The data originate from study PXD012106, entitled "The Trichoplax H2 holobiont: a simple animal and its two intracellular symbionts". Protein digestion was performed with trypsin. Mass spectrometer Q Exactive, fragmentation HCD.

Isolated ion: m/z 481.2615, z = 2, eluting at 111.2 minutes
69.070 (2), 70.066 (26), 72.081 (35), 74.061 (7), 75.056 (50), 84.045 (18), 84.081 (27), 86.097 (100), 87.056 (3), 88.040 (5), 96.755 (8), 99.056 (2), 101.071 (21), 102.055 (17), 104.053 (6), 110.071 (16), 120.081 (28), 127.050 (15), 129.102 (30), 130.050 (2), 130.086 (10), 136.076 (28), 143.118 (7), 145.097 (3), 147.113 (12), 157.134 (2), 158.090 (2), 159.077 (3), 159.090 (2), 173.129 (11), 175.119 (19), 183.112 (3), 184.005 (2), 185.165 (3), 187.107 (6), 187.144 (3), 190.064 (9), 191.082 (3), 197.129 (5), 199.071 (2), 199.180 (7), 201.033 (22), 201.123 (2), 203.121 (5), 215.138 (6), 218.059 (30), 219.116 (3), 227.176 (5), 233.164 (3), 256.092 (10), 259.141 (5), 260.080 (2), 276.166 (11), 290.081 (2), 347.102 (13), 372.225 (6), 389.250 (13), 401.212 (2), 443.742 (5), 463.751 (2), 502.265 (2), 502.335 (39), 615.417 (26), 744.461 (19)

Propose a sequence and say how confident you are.
- GC[+57.0215]EILITR [near certain, 99%]

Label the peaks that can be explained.
74.06: immonium T; 84.05: immonium E-H2O; 86.10: immonium L/I; 102.06: immonium E; 158.09: y1-NH3; 175.12: y1; 190.06: a2; 218.06: b2; 259.14: y2-NH3; 276.17: y2; 347.10: b3; 372.23: y3-NH3; 389.25: y3; 443.74: y7-H2O²⁺; 502.34: y4; 615.42: y5; 744.46: y6

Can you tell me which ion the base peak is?
The ion at m/z 86.097 is immonium L/I, corresponding to the immonium ion of leucine or isoleucine.